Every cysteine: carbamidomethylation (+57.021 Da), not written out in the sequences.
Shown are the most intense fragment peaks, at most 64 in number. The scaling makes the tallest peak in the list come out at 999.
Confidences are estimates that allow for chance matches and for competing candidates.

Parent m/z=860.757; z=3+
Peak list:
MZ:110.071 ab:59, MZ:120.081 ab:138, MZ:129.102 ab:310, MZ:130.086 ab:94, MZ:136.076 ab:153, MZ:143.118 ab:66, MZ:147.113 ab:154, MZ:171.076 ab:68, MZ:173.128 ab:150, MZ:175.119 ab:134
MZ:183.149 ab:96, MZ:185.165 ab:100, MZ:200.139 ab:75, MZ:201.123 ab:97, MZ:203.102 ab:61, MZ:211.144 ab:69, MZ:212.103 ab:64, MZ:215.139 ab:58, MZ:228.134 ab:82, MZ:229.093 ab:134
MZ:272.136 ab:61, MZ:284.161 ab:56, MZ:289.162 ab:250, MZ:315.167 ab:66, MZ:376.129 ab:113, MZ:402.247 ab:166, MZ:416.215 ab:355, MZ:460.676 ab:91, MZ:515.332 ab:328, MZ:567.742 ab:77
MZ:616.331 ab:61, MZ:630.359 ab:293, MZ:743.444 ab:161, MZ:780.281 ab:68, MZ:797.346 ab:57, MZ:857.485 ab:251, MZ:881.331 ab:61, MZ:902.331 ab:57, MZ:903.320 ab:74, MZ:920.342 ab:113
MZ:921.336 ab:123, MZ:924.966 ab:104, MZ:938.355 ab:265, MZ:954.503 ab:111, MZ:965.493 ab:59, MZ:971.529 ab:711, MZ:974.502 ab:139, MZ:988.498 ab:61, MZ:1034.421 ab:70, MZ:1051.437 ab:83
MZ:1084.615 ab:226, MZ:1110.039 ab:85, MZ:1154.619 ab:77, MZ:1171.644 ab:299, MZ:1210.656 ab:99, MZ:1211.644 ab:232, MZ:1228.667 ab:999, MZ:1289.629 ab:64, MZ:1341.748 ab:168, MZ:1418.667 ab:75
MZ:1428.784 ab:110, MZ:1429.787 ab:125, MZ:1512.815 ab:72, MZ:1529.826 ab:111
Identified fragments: 175.119 (y1+), 289.162 (y2+), 402.247 (y3+), 515.332 (y4+), 630.359 (y5+), 743.444 (y6+), 857.485 (y7+), 971.529 (y8+), 1084.615 (y9+), 1171.644 (y10+), 1228.667 (y11+), 1341.748 (y12+), 1428.784 (y13+), 1529.826 (y14+), 229.093 (b2+), 376.129 (b3+), 780.281 (b7+), 881.331 (b8+), 938.355 (b9+), 1051.437 (b10+), 272.136 (y2-NH3+), 954.503 (y8-NH3+), 1154.619 (y10-NH3+), 1210.656 (y11-H2O+), 1211.644 (y11-NH3+), 1512.815 (y14-NH3+), 920.342 (b9-H2O+), 173.128 (SL-CO internal), 200.139 (LN-CO internal), 201.123 (SL internal), 203.102 (TT internal), 215.139 (IT internal), 228.134 (LN internal), 315.167 (SLN internal), 921.336 (b9-H2O+ M+1), 1429.787 (y13+ M+1)
Shortlist:
#1 NNM(ox)STTDTGITSLGSLNNLDLINR | 99%
PTMs: oxidation on M3 | Elemental formula: C104H178N32O42S | Intensity explained: 70% | Order taken from the database: S4-D7

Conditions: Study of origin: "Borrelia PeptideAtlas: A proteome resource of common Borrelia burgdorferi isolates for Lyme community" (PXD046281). Sample organism: Borreliella burgdorferi. Sample details: run type: fraction series; strain: B31-5A4; extract: total proteome, high pH reversed-phase fractionation; fraction: fraction 5.